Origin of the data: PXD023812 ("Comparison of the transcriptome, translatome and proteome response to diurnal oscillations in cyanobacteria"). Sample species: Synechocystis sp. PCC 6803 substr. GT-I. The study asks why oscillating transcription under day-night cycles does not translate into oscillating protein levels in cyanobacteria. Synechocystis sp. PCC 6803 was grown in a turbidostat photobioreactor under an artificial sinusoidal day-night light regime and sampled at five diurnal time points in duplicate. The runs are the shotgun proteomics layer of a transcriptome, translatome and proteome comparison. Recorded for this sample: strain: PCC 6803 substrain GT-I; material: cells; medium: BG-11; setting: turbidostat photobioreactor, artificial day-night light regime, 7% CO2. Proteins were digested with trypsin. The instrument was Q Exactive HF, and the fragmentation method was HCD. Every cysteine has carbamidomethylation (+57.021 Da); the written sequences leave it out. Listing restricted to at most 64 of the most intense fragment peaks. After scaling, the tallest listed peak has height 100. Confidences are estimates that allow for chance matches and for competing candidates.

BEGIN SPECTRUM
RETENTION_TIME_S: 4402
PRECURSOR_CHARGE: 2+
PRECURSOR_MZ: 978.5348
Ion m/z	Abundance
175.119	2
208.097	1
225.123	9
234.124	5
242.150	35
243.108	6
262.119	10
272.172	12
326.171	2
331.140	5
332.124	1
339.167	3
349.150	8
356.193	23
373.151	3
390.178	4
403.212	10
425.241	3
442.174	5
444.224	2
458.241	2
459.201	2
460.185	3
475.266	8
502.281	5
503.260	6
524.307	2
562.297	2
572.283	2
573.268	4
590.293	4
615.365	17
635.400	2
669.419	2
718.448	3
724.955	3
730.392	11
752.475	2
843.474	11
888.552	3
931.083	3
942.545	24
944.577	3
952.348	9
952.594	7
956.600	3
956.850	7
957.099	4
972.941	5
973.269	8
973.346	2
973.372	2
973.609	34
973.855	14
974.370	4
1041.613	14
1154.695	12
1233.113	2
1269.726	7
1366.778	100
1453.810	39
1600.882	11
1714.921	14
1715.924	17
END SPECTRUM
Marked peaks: 175.119 (y1), 272.172 (y2), 403.212 (y3), 502.281 (y4), 615.365 (y5), 730.392 (y6), 843.474 (y7), 942.545 (y8), 1041.613 (y9), 1154.695 (y10), 1269.726 (y11), 1366.778 (y12), 1453.810 (y13), 1600.882 (y14), 1714.921 (y15), 242.150 (b2), 356.193 (b3), 503.260 (b4), 590.293 (b5), 225.123 (b2-NH3), 339.167 (b3-NH3), 572.283 (b5-H2O), 573.268 (b5-NH3), 475.266 (a4), 562.297 (a5), 234.124 (int NF-CO), 243.108 (int QN), 262.119 (int NF), 326.171 (int PDL), 331.140 (int NFS-H2O), 349.150 (int NFS), 390.178 (int QNF), 425.241 (int PDLV), 524.307 (int PDLVV), 1715.924 (y15 M+1)
Putative peptide: LQNFSPDLVVLDIVMPR
Estimated confidence: 99%
Error: +0.0 ppm
Share of listed intensity explained: 76%
Bond coverage: 15 of 16
Protein's organism: Synechocystis sp.
Residues the ladder does not order: L1-Q2